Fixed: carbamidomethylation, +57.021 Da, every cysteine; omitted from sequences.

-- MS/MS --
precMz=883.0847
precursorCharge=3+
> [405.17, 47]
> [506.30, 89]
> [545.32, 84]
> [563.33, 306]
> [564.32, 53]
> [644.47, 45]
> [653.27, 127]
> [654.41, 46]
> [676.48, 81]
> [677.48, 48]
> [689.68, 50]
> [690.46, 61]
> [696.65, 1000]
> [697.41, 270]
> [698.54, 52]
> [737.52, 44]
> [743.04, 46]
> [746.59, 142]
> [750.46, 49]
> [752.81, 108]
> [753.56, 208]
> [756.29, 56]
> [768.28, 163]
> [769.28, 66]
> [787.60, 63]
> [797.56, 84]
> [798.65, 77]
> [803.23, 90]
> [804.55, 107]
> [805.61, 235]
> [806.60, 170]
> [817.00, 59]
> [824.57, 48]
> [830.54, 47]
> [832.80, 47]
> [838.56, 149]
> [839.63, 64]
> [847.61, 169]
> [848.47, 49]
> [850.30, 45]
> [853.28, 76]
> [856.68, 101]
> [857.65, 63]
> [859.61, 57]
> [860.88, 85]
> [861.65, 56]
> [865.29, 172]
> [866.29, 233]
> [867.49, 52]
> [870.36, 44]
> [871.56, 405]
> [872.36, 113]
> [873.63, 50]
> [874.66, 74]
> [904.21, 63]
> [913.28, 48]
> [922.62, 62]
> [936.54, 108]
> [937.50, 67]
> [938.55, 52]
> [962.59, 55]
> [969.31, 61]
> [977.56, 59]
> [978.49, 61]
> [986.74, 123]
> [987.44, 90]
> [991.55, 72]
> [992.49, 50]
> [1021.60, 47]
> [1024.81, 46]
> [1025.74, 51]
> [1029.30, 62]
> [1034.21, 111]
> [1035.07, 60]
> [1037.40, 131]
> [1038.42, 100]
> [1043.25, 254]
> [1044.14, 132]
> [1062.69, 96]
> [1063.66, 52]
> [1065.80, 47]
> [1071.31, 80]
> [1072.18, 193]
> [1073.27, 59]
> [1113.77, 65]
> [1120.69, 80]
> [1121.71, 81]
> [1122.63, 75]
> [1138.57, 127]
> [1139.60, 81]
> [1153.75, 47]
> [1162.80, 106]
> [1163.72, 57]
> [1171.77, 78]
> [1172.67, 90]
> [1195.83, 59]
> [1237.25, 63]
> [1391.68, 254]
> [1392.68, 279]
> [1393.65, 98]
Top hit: EAFNLFDKDGDGSITTMELGTVMR
Posterior probability: 98%
Also possible: none
Calculated mass: 2646.2306 Da
Error: +0.6 ppm
Protein's organism: Magallana gigas
Annotated peaks: 405.17 = y3 | 506.30 = y4 | 545.32 = y5-H2O | 563.33 = y5 | 564.32 = y5 iso1 | 676.48 = y6 | 847.61 = b16-H2O 2+ | 856.68 = b16 2+ | 936.54 = y8 | 986.74 = b18 2+ | 1034.21 = b19-H2O 2+ | 1037.40 = y9 or y19 2+ | 1043.25 = b19 2+ | 1062.69 = b20-H2O 2+ | 1138.57 = y10 | 1139.60 = y10 iso1 | 1162.80 = b22-H2O 2+ | 1237.25 = b23 2+

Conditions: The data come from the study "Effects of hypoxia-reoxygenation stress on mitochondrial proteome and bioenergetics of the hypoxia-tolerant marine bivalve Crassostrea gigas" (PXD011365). Sample origin: Magallana gigas. Recorded for this sample: material: gill mitochondria; extract: phosphoprotein-enriched mitochondrial proteins. The protease used was trypsin. Fragment tolerance: 0.5 m/z.